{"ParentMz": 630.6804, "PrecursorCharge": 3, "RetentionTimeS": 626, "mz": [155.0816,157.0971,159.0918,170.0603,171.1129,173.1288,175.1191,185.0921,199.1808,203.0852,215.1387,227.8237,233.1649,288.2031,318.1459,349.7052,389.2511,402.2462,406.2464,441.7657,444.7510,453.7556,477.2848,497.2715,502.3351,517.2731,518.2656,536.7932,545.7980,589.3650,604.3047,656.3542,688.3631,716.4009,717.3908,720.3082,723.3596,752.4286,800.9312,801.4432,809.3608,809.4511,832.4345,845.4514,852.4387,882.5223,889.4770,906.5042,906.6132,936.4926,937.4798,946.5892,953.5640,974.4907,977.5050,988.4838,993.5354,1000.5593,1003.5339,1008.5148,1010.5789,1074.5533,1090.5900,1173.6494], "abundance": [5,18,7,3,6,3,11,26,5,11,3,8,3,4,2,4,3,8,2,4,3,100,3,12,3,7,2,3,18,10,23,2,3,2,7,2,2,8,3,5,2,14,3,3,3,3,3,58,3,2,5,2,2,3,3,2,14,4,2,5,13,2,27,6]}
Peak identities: 175.1191 [y1 +R] | 402.2462 [y4 +GVA] | 517.2731 [y5 +N(deam)] | 604.3047 [y6 +S] | 717.3908 [y7 +I] | 937.4798 [y9 +GY] | 1008.5148 [y10 +A] | 832.4345 [y16 2+] | 349.7052 [b6 2+] | 406.2464 [b7 2+ +L] | 882.5223 [b8 +A] | 441.7657 [b8 2+] | 953.5640 [b9 +A] | 477.2848 [b9 2+] | 1010.5789 [b10 +G] | 1173.6494 [b11 +Y] | 946.5892 [b10-CH4SO] | 199.1808 [a2]
Leading candidate: LLARPM(ox)LAAGYISN(deam)GVAR
Chance of being right: 98%
PTMs: oxidation on M6 and deamidation on N14 | Chemical formula: C83H140N24O24S | Calculated mass: 1889.0193 Da | Mass error: +0.0 ppm | Neutral mass: 1889.019 Da | Stretches of unproven order: A3-M6, G15-A17

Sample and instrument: Recorded for this sample: material: bacterial colonies isolated from retail chicken meat; medium: selective agar, microaerobic, 37 °C; extract: whole-cell lysate, in-gel trypsin digest. Protease for the digest: trypsin. Data were collected on Orbitrap Exploris 240.